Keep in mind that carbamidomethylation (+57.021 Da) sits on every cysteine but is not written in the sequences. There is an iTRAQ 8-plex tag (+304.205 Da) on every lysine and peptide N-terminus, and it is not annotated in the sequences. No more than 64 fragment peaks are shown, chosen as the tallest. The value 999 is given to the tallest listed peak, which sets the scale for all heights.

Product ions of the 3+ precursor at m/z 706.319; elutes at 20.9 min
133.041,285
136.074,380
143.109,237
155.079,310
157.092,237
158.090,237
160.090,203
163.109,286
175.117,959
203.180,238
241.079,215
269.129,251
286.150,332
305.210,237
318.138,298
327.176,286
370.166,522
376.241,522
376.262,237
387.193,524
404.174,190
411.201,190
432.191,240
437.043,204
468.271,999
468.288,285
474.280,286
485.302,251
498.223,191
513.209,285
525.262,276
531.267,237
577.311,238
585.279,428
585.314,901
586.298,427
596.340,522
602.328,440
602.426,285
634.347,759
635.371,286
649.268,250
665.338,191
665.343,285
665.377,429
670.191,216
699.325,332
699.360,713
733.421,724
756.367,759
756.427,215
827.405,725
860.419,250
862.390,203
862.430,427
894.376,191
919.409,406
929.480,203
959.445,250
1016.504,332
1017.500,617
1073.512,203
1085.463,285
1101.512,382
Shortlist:
1. YQCACNPGYNPTPDR, probability 0.99
Matched intensity: 30%
Cleavages seen: 9 of 14
Neutral mass: 2115.935 Da
Annotated peaks: 175.117 is y1 | 387.193 is y3 | 699.325 is y6 | 862.390 is y7 | 919.409 is y8 | 468.271 is b1 | 596.340 is b2 | 756.367 is b3 | 827.405 is b4 | 158.090 is y1-NH3 | 370.166 is y3-NH3 | 133.041 is immonium C(cam) | 136.074 is immonium Y | 305.210 is whole tag

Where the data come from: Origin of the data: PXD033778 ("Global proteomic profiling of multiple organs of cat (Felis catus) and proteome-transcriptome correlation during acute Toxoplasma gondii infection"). Origin (species): Felis catus. Recorded for this sample: time: 7 days post-infection. Digested with trypsin. MS/MS acquired on TripleTOF 5600.